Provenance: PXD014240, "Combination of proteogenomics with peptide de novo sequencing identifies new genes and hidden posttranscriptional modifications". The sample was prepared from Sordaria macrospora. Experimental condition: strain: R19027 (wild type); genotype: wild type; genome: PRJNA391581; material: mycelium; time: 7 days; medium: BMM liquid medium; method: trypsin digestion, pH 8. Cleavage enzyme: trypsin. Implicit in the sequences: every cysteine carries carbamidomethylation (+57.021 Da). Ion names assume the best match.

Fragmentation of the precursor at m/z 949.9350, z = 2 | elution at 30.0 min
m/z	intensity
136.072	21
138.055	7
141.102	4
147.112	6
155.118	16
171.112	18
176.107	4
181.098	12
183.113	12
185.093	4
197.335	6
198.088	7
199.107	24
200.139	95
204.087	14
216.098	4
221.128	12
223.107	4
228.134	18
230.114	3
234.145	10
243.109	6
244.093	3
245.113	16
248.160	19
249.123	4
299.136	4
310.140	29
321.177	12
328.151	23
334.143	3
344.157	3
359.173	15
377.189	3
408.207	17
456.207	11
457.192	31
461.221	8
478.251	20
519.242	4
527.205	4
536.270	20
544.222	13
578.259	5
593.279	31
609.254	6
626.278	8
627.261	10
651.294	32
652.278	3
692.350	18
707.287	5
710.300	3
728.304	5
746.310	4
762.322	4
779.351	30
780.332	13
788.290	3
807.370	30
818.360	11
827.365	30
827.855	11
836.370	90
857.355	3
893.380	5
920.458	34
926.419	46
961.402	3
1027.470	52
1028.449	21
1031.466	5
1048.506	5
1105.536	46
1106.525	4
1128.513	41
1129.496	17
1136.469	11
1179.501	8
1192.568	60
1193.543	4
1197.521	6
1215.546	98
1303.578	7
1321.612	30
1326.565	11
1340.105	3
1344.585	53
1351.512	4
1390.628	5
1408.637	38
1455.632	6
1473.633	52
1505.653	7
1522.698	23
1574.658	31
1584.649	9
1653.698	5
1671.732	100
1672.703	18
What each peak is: {"y1": 147.112, "y2": 234.145, "y3": 321.177, "y4": 408.207, "y5": 536.270, "y6": 651.294, "y7": 779.351, "y8": 926.419, "y9": 1027.470, "y10": 1128.513, "y11": 1215.546, "y12": 1344.585, "y13": 1473.633, "y15": 1671.732, "y15^2": 836.370, "b2": 228.134, "y5-17": 519.242, "y7-17": 762.322, "y13-18": 1455.632, "y15-18^2": 827.365, "y15-17^2": 827.855, "a2": 200.139, "internal PT-28": 171.112, "internal PT-18": 181.098, "internal QS-18": 198.088, "internal PT": 199.107, "internal QS": 216.098, "internal TF-28": 221.128, "internal QD": 244.093, "internal TF": 249.123, "internal PTE-18": 310.140, "internal PTE": 328.151, "internal PTEQ[Deamidated]": 457.192, "internal PTEQ[Deamidated]S": 544.222}
Possible identities:
1. NIPTEQ[Deamidated]STTFQDQSSSK: very high, 99%
Modifications: deamidation on Q6
Calculated mass: 1897.8541 Da
Precursor error: +0.7 ppm
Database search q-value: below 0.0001
Residues whose order the peaks leave open: N1-I2, P3-T4